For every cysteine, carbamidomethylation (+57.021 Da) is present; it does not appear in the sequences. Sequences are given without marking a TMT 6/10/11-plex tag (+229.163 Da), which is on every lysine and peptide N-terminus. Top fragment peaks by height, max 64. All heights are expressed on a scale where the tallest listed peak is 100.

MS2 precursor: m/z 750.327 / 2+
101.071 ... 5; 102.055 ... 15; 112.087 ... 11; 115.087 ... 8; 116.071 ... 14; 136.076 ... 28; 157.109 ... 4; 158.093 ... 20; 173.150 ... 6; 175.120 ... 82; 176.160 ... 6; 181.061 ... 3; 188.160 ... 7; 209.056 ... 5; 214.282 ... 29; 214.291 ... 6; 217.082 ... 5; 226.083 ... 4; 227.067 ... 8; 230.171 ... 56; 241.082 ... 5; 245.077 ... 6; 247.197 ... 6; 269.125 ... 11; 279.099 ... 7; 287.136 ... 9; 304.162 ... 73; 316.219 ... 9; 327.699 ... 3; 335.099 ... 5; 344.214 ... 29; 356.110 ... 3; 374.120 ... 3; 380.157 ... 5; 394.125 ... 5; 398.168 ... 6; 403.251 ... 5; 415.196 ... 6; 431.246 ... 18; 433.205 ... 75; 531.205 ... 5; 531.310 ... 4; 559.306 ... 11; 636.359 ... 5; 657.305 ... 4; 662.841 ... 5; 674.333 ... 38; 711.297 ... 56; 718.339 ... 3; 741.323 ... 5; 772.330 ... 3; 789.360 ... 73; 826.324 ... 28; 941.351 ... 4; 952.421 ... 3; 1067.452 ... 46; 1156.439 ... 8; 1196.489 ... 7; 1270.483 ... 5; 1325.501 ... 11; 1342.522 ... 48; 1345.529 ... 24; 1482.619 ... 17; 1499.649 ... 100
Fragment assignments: y1 +R = 175.120; y2 +E = 304.162; y3 +E = 433.205; y5 +YD = 711.297; y6 +D = 826.324; y7 +D = 941.351; y9 +SQ = 1156.439; b1 +N = 344.214; b2 +S = 431.246; b3 +Q = 559.306; b4 +D = 674.333; b5 +D = 789.360; b6 +Y = 952.421; b7 +D = 1067.452; b8 +E = 1196.489; y1-H2O = 157.109; y1-NH3 = 158.093; y2-NH3 = 287.136; y3-H2O = 415.196; y4-NH3 = 531.205; b4-NH3 = 657.305; b5-NH3 = 772.330; a1 = 316.219; a2 = 403.251; a3 = 531.310; prec-H2O(2+) = 741.323; prec = 1499.649; DE-CO internal = 217.082; DE-H2O internal = 227.067; DE internal = 245.077; DY internal = 279.099; DEE-H2O internal = 356.110; DEE internal = 374.120; DDY internal = 394.125; immonium Q = 101.071; immonium E = 102.055; immonium R-NH3 = 112.087; immonium Y = 136.076; tag ion = 230.171
ID: NSQDDYDEER (confidence 0.99)
Chemical formula: C57[13C]4H91N16[15N]O27 | Monoisotopic mass: 1498.6375 Da | Intensity explained: 78% | Bond coverage: 9 of 9 | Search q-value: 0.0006 | Organism: Homo sapiens | Precursor neutral mass: 1498.639 Da

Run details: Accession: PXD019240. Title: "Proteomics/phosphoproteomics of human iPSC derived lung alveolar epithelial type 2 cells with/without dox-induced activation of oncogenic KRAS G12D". This one is from Homo sapiens. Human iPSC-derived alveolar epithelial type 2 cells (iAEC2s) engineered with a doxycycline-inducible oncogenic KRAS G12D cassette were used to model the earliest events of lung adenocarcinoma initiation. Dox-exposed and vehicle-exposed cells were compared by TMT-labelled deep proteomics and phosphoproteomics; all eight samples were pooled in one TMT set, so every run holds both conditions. Cleavage enzyme: trypsin. Measurements were performed with Q Exactive HF-X as the instrument. These are deconvoluted peaks, so an ion of higher charge, the precursor included, can appear at its 1+ m/z.